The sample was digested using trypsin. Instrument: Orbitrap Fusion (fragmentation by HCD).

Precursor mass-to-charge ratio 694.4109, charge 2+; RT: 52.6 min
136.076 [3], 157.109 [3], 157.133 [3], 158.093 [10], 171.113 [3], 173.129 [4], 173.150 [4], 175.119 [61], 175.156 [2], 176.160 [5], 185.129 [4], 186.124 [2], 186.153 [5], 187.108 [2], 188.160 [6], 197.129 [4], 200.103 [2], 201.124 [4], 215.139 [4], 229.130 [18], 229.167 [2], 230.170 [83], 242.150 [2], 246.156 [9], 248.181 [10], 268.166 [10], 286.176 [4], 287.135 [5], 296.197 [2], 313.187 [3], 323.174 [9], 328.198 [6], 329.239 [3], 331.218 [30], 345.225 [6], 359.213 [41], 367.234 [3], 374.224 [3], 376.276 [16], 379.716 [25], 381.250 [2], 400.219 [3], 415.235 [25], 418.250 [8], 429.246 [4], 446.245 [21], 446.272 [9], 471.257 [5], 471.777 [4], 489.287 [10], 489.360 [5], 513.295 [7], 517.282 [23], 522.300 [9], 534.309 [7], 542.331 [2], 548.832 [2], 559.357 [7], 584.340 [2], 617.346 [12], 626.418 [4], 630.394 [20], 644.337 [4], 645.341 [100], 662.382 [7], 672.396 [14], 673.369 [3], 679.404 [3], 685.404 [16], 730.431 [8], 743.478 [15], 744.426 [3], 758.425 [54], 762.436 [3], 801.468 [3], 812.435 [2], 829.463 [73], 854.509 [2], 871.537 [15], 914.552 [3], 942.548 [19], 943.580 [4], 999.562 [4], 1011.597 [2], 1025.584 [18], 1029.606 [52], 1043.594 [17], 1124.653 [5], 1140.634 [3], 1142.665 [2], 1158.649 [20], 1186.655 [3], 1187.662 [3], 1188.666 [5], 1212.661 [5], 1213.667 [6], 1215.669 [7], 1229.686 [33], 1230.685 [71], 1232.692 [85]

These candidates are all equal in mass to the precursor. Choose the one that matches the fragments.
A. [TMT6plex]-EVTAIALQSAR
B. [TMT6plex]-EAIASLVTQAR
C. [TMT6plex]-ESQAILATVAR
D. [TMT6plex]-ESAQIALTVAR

D, [TMT6plex]-ESAQIALTVAR.

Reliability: very high
Ions assigned:
mz,ion
175.119,y1
246.156,y2
345.225,y3
446.272,y4
559.357,y5
630.394,y6
743.478,y7
871.537,y8
1029.606,y10
359.213,b1
446.245,b2
517.282,b3
645.341,b4
758.425,b5
829.463,b6
942.548,b7
1043.594,b8
1142.665,b9
157.109,y1-H2O
158.093,y1-NH3
229.130,y2-NH3
328.198,y3-NH3
429.246,y4-NH3
542.331,y5-NH3
854.509,y8-NH3
1011.597,y10-H2O
812.435,b6-NH3
1025.584,b8-H2O
1124.653,b9-H2O
331.218,a1
418.250,a2
489.287,a3
617.346,a4
730.431,a5
801.468,a6
914.552,a7
685.404,precursor-H2O^2
157.133,int(IA-CO)
171.113,int(VA)
173.129,int(TV-CO)
185.129,int(IA)
197.129,int(LT-H2O)
200.103,int(AQ)
201.124,int(TV)
215.139,int(LT)
242.150,int(QI)
268.166,int(ALT-H2O)
286.176,int(ALT)
287.135,int(SAQ)
313.187,int(AQI)
400.219,int(SAQI)
230.170,tag ion